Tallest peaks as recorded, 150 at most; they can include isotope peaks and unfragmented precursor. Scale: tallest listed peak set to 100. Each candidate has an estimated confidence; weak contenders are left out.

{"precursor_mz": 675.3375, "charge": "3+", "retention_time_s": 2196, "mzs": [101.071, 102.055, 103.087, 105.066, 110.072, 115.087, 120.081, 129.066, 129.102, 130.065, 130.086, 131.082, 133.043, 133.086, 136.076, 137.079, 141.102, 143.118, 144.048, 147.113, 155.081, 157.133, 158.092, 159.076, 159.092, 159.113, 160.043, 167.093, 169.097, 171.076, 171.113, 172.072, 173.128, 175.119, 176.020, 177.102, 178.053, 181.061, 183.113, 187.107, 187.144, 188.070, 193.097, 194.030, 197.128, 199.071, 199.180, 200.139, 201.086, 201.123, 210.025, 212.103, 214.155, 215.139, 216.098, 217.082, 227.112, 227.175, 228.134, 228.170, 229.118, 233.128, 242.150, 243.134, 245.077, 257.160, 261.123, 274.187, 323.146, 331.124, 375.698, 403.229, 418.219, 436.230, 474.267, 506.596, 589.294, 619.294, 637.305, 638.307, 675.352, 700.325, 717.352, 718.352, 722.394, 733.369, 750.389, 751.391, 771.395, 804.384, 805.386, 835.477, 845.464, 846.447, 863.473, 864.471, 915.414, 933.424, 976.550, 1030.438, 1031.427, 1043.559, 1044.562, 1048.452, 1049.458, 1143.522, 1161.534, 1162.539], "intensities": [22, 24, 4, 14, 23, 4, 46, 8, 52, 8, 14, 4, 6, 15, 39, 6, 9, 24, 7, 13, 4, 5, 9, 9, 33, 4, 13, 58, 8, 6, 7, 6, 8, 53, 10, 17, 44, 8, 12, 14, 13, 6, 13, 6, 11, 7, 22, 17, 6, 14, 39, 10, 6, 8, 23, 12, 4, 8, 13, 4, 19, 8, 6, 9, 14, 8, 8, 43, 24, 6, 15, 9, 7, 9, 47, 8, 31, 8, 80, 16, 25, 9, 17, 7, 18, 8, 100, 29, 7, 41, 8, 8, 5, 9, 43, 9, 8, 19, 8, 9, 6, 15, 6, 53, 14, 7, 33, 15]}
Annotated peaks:
175.119,y1 +R
274.187,y2 +V
403.229,y3 +E
474.267,y4 +A
589.294,y5 +D
717.352,y6 +Q
804.384,y7 +S
933.424,y8 +E
1048.452,y9 +D
1161.534,y10 +L
323.146,b2 +[Carbamidomethyl]-HQ
436.230,b3 +L
637.305,b5 +SN
750.389,b6 +L
375.698,b6^2
863.473,b7 +L
976.550,b8 +L
158.092,y1-NH3
257.160,y2-NH3
700.325,y6-NH3
915.414,y8-H2O
1030.438,y9-H2O
1031.427,y9-NH3
1143.522,y10-H2O
418.219,b3-H2O
619.294,b5-H2O
733.369,b6-NH3
845.464,b7-H2O
846.447,b7-NH3
167.093,a1
722.394,a6
835.477,a7
173.128,LS-CO internal
183.113,LS-H2O internal
199.071,ES-H2O internal
199.180,LL-CO internal
200.139,NL-CO internal
201.086,AE internal
201.123,LS internal
214.155,QL-CO internal
216.098,SQ internal
217.082,ES internal
227.175,LL internal
228.134,NL internal
229.118,LD internal
242.150,QL internal
245.077,DE internal
331.124,SQD internal
101.071,immonium Q
102.055,immonium E
110.072,immonium H
638.307,b5+i
718.352,y6+i
751.391,b6+i
805.386,y7+i
864.471,b7+i
1049.458,y9+i
1162.539,y10+i
Proposed peptide: [Carbamidomethyl]-HQLSNLLLDESQDAEVR (0.35) / H[Carbamidomethyl]QLSNLLLDESQDAEVR (0.35)
The site of the modification is ambiguous.

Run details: The sample derives from Macrostomum lignano. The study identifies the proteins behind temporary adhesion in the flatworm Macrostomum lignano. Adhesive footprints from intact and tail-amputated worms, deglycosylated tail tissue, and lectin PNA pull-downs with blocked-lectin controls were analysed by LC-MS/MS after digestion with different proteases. Digested with trypsin. Acquired on Q Exactive with HCD.